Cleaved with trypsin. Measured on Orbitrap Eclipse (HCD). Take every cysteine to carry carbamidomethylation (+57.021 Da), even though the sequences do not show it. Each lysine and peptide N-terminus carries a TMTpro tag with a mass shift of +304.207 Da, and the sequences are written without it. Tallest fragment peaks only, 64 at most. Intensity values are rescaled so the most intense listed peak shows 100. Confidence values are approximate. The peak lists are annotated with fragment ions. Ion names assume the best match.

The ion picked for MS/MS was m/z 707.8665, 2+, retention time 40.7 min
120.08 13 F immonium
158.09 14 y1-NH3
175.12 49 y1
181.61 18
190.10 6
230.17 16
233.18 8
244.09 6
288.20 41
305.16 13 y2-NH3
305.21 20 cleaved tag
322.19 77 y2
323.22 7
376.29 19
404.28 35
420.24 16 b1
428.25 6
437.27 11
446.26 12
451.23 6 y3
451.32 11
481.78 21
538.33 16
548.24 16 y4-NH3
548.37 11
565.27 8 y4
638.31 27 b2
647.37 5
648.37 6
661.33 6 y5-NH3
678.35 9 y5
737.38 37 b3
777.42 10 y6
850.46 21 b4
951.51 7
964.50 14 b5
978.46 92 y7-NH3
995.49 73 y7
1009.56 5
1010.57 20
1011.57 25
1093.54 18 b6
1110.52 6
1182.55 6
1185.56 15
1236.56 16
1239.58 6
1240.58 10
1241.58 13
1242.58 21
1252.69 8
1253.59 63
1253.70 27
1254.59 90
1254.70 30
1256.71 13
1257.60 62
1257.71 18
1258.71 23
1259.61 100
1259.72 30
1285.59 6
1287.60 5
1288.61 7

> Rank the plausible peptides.
DW(+31.99)VLNEFR
Probability: 90%

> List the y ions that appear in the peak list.
y1, y2, y3, y4, y5, y6 and y7.

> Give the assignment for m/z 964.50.
m/z 964.50 is identified as b5, representing the first 5 residues (DWVLN), charge 1+.

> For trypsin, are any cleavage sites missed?
It has none.